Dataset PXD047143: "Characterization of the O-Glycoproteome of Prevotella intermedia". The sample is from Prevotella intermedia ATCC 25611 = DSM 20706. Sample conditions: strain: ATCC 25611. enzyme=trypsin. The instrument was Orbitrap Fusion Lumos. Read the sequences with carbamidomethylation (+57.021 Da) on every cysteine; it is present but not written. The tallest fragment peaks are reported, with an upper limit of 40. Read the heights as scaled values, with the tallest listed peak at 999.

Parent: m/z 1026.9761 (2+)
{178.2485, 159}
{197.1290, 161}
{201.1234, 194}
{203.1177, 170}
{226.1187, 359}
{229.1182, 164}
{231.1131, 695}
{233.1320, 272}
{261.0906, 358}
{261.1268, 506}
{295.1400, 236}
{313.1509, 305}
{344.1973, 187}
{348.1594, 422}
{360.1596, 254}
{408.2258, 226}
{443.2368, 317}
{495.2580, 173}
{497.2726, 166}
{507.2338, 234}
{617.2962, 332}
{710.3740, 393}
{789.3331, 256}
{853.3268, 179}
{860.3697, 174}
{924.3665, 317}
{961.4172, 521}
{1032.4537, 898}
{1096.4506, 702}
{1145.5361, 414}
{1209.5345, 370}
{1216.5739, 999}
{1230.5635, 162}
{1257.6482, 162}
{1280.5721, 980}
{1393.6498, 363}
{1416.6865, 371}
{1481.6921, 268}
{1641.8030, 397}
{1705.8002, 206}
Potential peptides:
1. M[Oxidation]ISPQSIAIATAACDM[Oxidation]QGR (confidence 0.99)
Mods: oxidation on M1 and oxidation on M16; Precursor mass error: -3.0 ppm; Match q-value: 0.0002; Precursor neutral mass: 2051.938 Da
Annotated peaks:
| m/z | ion |
|---|---|
| 1216.5739 | y12-CH4SO |
| 1280.5721 | y12 |
| 1032.4537 | y10-CH4SO |
| 1096.4506 | y10 |
| 961.4172 | y9-CH4SO |
| 261.1268 | b2 |
| 348.1594 | b3 |
| 1145.5361 | y11-CH4SO |
| 1641.8030 | y16-CH4SO |
| 1416.6865 | y14-CH4SO |
| 1209.5345 | y11 |
| 1393.6498 | y13 |
| 443.2368 | y4-CH4SO |
| 924.3665 | y8 |
| 313.1509 | SPQ internal |
| 233.1320 | a2 |
| 789.3331 | y7-CH4SO |
| 295.1400 | SPQ-H2O internal |
| 507.2338 | y4 |
| 1705.8002 | y16 |
| 853.3268 | y7 |
| 860.3697 | y8-CH4SO |
| 497.2726 | PQSIA internal |
| 197.1290 | b2-CH4SO |